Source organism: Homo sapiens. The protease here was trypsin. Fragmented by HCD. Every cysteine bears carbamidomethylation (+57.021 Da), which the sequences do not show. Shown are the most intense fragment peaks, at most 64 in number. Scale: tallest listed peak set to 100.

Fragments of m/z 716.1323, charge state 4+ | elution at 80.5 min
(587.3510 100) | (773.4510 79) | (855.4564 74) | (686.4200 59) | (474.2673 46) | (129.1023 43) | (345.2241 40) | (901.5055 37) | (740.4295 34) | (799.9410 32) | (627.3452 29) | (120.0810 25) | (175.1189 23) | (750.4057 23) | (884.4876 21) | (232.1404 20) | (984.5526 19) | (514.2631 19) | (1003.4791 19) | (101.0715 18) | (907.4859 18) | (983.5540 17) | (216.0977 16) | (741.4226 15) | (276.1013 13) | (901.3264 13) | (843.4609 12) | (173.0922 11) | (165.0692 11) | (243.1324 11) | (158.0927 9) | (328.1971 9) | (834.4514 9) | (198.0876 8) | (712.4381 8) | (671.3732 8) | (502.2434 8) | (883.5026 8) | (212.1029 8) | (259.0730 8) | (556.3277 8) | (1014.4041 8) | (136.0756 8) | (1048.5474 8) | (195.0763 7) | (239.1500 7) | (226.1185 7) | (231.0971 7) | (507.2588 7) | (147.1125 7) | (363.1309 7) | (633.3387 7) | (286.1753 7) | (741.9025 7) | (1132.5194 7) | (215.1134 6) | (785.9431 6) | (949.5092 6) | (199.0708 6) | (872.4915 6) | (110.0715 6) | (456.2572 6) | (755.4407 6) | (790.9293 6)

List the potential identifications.
VREELIDKKTESAVSQM(ox)QSVIELGR
How sure: high, 99%

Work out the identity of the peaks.
587.3510: y5; 773.4510: y7; 855.4564: b7; 686.4200: y6; 474.2673: y4; 345.2241: y3; 901.5055: y8; 740.4295: b6; 799.9410: b14^2; 627.3452: b5; 120.0810: b2-NH3^2; 175.1189: y1; 750.4057: b13^2; 884.4876: y8-NH3; 232.1404: y2; 984.5526: y9-CH4SO; 514.2631: b4; 101.0715: imm. Q; 907.4859: b16^2; 983.5540: b8; 216.0977: internal SQ; 276.1013: internal QM(ox); 843.4609: b15^2; 243.1324: internal EL; 158.0927: y1-NH3; 328.1971: y3-NH3; 834.4514: b15-H2O^2; 198.0876: internal SQ-H2O; 712.4381: a6; 671.3732: b11^2; 883.5026: y8-H2O; 556.3277: b9^2; 1048.5474: y9; 239.1500: b2-NH3; 231.0971: internal TE; 363.1309: internal SQM(ox); 215.1134: y2-NH3; 456.2572: y4-H2O; 755.4407: y7-H2O; 790.9293: b14-H2O^2